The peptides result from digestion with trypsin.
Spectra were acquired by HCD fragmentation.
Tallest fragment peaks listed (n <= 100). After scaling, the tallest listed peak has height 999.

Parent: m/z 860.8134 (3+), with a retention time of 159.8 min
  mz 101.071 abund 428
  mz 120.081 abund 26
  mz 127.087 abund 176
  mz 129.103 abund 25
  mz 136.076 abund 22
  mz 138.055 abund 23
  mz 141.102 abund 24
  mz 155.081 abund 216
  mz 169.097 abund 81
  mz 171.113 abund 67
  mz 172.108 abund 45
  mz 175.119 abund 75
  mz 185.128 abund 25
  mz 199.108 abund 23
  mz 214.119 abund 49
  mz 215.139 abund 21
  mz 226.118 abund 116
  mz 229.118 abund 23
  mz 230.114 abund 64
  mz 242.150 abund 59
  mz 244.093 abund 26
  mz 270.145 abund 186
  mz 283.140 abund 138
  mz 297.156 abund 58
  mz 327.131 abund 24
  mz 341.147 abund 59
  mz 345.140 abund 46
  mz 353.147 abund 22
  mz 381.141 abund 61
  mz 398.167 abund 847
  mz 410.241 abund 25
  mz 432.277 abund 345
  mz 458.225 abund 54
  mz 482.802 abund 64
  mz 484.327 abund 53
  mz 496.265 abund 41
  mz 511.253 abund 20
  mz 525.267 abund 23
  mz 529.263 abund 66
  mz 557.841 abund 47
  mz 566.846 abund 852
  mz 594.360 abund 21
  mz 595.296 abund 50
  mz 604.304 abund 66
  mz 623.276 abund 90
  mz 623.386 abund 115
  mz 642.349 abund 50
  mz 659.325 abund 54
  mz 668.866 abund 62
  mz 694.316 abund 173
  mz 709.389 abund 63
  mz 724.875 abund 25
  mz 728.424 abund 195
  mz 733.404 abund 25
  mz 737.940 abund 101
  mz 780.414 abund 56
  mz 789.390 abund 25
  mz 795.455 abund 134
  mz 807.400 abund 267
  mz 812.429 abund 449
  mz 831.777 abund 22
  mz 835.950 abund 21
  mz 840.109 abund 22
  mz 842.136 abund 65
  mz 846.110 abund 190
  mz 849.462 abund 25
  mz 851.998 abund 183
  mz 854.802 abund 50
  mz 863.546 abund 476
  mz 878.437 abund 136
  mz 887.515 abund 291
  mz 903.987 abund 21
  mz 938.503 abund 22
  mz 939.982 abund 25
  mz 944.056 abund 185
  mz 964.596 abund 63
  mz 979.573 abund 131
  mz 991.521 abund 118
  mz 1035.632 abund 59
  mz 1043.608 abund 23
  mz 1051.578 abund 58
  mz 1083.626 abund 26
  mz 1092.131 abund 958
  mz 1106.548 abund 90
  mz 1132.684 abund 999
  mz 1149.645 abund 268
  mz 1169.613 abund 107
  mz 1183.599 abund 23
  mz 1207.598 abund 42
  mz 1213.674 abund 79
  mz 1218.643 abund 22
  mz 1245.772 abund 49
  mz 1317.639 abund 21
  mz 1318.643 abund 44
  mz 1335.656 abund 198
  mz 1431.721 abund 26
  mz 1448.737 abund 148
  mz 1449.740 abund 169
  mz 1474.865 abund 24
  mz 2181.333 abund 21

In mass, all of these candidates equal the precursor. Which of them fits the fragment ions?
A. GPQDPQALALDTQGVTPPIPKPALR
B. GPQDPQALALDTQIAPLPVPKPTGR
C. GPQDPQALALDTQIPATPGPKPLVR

Answer: C, GPQDPQALALDTQIPATPGPKPLVR. Match counts for b and y ions: 25 for A, 30 for B and 34 for C.

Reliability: strong
Ion assignments:
101.07 → imm. Q
127.09 → a2
141.10 → PA-28 internal
155.08 → b2
169.10 → PA internal
171.11 → TP-28 internal
175.12 → y1
185.13 → AL internal
199.11 → TP internal
226.12 → PQ internal
229.12 → LD internal
230.11 → TQ internal
242.15 → QI internal
244.09 → QD internal
270.15 → PAT internal
283.14 → b3
297.16 → PQA internal
327.13 → DTQ-18 internal
341.15 → PQD internal
345.14 → DTQ internal
381.14 → b4-17
398.17 → b4
410.24 → PQAL internal
432.28 → y8^2
458.23 → LDTQ internal
482.80 → y9^2
484.33 → y4
557.84 → y11-18^2
566.85 → y11^2
594.36 → PQALAL internal
623.28 → b6
623.39 → y12^2
694.32 → b7
737.94 → y14^2
789.39 → b8-18
795.46 → y15^2
807.40 → b8
852.00 → y16^2
854.80 → p-18^3
863.55 → y8
878.44 → b9
887.52 → y17^2
944.06 → y18^2
964.60 → y9
979.57 → y19^2
991.52 → b10
1035.63 → y10
1043.61 → y20^2
1083.63 → y21-17^2
1092.13 → y21^2
1106.55 → b11
1132.68 → y11
1149.65 → y22^2
1207.60 → b12
1213.67 → y23^2
1245.77 → y12
1317.64 → b13-18
1335.66 → b13
1431.72 → b14-17
1448.74 → b14
1449.74 → b14 isotope
1474.87 → y14